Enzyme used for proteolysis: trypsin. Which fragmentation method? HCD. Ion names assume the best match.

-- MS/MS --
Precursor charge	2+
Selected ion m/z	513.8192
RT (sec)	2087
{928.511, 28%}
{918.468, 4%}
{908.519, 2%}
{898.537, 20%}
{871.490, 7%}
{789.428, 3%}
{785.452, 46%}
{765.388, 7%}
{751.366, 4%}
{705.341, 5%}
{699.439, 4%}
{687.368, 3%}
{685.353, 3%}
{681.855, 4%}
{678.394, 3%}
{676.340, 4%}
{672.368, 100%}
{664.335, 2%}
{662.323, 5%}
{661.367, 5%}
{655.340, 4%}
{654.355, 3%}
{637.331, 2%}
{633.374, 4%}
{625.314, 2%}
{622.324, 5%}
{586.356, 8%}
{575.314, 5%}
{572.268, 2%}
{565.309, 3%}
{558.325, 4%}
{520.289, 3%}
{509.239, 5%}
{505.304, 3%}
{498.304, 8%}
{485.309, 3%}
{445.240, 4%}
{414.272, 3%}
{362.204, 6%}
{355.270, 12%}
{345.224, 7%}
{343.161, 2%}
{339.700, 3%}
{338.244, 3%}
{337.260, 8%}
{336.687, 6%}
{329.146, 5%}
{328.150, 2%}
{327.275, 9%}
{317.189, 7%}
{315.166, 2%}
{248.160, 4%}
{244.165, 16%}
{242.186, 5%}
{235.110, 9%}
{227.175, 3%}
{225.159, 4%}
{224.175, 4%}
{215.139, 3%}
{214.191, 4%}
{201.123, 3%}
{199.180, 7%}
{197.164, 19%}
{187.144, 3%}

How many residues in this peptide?
9 amino acid residues.

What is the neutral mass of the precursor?
First m/z − 1.00728, then × 2: 1025.624 Da.

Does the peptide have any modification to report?
The answer is no.

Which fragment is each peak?
345.224	y3 +LGR
575.314	y5 +TE
672.368	y6 +P
336.687	y6^2
785.452	y7 +I
898.537	y8 +I
242.186	b2 +KI
355.270	b3 +I
654.355	y6-H2O
655.340	y6-NH3
224.175	b2-H2O
225.159	b2-NH3
337.260	b3-H2O
338.244	b3-NH3
214.191	a2
327.275	a3
505.304	prec-NH3^2
199.180	int(II-CO)
227.175	int(II)
328.150	int(PTE)

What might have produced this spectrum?
KIIPTELGR (secure, 99%)
Probable second peptide in the scan: VGGDITAGLPK [z=2] - y2 244.165, b4 329.146, y4 414.272, y5 485.309, y6 586.356, y7 699.439, y9 871.490, y10 928.511